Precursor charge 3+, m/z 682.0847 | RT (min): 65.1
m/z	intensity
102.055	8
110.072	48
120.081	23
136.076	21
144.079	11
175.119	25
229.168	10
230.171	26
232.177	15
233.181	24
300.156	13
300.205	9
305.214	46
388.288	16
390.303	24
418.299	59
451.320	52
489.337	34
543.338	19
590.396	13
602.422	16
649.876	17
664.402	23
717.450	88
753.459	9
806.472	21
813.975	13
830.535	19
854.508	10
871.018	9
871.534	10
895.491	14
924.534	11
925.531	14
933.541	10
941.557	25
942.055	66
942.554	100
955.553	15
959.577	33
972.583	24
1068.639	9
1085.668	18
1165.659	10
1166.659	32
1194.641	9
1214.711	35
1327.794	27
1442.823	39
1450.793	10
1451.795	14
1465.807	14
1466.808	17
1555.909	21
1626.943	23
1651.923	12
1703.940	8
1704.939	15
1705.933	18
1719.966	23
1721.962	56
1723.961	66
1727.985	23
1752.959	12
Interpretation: [+304.2071]-LALDIEITTYRK[+304.2071] 99%
Modified residues: a TMTpro tag on the N-terminus and a TMTpro tag on K12; Mass error: +4.8 ppm; Backbone bonds with an ion: 9 of 11; Protein match: Keratin, type II cytoskeletal 8 (Krt8, P11679); Position in protein: 388-399; Order not shown by the fragments: T9-R11
Fragment assignments: 102.055 E immonium, 136.076 Y immonium, 300.156 internal ALD, 305.214 cleaved tag, 390.303 a1, 418.299 b1, 451.320 y1, 489.337 b2, 543.338 y6^2, 590.396 y2-NH3, 602.422 b3, 664.402 y8^2, 717.450 b4, 753.459 y3-NH3, 813.975 y11^2, 830.535 b5, 854.508 y4-NH3, 871.534 y4, 955.553 y5-NH3, 959.577 b6, 972.583 y5, 1068.639 y6-NH3, 1085.668 y6, 1214.711 y7, 1327.794 y8, 1442.823 y9, 1555.909 y10, 1626.943 y11

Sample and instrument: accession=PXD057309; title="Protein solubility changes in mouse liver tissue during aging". The origin of the sample is Mus musculus. Experimental condition: run type: fraction series; material: liver; fraction: 15. Protease used: trypsin. Which instrument and fragmentation? Orbitrap Exploris 480 and HCD.